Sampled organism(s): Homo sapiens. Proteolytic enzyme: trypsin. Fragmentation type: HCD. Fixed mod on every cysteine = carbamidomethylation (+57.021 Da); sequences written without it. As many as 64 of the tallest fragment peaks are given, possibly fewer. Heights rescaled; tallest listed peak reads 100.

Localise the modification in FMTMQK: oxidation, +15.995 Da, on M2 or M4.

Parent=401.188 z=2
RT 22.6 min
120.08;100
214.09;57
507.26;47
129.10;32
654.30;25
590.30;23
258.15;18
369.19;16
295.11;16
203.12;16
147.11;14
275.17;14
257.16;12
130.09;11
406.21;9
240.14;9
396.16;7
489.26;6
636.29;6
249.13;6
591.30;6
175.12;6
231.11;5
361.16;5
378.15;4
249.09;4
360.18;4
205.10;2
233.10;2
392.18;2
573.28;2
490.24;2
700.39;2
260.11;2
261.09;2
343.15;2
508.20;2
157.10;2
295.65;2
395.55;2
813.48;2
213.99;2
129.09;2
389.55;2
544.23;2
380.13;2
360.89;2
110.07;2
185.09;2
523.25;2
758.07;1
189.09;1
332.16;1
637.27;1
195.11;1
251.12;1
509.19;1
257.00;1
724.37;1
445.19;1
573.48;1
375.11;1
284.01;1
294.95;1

Take b2 at 295.11, y3 at 406.21 and y4 at 507.26: this evidence fits M2 and not M4. Result: site M2, FM(+15.99)TMQK.

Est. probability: 99%
Peak assignments:
120.08,imm. F
129.10,y1-H2O
130.09,y1-NH3
147.11,y1
205.10,internal TM-CO
231.11,b2-CH4SO
233.10,internal TM
249.09,internal M(+15.99)T
257.16,y2-H2O
258.15,y2-NH3
260.11,internal MQ
275.17,y2
295.11,b2
332.16,b3-CH4SO
343.15,internal TMQ-H2O
361.16,internal TMQ
369.19,precursor-CH4SO^2
378.15,b3-H2O
380.13,internal M(+15.99)TM
392.18,precursor-H2O^2
396.16,b3
406.21,y3
490.24,y4-NH3
507.26,y4
508.20,internal M(+15.99)TMQ
590.30,y5-CH4SO
636.29,y5-H2O
637.27,y5-NH3
654.30,y5